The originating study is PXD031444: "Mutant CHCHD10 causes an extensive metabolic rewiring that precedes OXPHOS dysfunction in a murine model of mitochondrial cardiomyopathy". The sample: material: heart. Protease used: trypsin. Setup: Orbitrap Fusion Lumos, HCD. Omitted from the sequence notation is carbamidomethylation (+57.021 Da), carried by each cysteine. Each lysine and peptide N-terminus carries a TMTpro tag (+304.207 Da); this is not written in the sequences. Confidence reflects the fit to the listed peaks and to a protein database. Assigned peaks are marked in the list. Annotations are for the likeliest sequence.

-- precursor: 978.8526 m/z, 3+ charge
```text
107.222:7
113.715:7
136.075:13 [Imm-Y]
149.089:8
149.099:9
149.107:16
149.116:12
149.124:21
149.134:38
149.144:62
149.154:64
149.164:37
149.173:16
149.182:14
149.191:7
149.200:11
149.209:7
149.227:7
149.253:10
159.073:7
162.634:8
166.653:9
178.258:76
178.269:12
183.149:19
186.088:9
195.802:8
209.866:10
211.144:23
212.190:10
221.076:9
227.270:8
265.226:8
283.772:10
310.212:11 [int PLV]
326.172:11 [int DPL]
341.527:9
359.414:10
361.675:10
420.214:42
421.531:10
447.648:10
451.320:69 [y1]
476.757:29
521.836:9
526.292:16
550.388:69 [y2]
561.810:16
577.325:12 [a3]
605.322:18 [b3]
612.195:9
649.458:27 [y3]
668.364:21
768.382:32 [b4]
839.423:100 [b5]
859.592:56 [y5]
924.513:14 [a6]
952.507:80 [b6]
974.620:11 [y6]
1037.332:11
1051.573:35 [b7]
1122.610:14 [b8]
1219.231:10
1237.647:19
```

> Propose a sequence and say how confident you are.
EGNYAIVANVESMDYDPLVVK 99%

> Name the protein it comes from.
Exocyst complex component 4 (Exoc4, O35382), residues 797 to 817.